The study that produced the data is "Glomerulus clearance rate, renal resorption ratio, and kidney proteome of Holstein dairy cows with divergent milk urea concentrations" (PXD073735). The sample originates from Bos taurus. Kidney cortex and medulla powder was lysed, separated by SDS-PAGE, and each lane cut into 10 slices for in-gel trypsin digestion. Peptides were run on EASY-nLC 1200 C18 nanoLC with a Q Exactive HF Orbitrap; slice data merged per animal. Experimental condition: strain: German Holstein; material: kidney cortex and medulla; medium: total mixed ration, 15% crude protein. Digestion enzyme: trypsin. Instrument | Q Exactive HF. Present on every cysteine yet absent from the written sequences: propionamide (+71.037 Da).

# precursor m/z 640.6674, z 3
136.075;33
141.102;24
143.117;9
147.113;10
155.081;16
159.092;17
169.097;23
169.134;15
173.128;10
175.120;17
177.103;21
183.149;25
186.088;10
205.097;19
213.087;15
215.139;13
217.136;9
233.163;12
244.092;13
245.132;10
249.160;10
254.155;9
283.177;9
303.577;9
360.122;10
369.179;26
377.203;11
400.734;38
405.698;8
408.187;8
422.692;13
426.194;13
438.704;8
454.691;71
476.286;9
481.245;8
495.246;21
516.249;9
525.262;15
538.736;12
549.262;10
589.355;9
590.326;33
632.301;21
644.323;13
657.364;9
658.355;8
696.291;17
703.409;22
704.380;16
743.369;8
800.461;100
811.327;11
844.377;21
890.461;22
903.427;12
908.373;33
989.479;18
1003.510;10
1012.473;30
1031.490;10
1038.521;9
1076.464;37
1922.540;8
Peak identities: y1+ +R (175.120), y4+ +STL (476.286), y5+ +N (590.326), y6+ +L (703.409), y7+ +P (800.461), y7++ (400.734), b7++ (438.704), b8+ +L (989.479), b8++ (495.246), imm. Y (136.075)
Sequences that fit:
1) FKHENYGLMPLNSTLR, highly likely
Intensity explained: 27% | Bonds covered: 7 of 15
Probably mixed in: RPDFQTTGQWDVITEK [z=3] - y1+ (147.113), y3+ (377.203), y5+ (589.355), y6+ (704.380), y7+ (890.461), b8+ (903.427), b9+ (1031.490)